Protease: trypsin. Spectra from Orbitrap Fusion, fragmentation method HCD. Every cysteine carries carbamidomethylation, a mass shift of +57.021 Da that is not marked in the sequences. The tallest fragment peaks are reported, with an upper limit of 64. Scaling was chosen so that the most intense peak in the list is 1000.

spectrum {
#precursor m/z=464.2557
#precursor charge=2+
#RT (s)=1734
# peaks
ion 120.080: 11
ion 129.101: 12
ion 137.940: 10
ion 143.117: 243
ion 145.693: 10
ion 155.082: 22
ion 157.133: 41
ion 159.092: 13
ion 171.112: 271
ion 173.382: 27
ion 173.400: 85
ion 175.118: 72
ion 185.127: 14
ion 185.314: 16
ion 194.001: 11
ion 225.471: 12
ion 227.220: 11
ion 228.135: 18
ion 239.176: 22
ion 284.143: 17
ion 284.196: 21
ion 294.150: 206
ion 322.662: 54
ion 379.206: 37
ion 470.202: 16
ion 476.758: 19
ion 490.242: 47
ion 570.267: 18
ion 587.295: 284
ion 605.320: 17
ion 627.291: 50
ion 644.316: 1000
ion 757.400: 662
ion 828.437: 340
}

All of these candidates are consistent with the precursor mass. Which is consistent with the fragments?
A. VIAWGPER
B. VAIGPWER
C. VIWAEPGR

VAIGPWER, choice B. Number of matched b and y ions: 5 for A, 11 for B and 2 for C.

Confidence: 0.99
Ion assignments: 644.316 = y5, 757.400 = y6, 828.437 = y7, 587.295 = y4, 171.112 = b2, 143.117 = a2, 294.150 = y4^2+, 175.118 = y1, 322.662 = y5^2+, 627.291 = y5-17, 490.242 = y3, 157.133 = internal AI-28, 379.206 = y6^2+, 155.082 = internal GP, 284.196 = b3, 570.267 = y4-17, 470.202 = internal GPWE, 185.127 = internal AI, 159.092 = Imm-W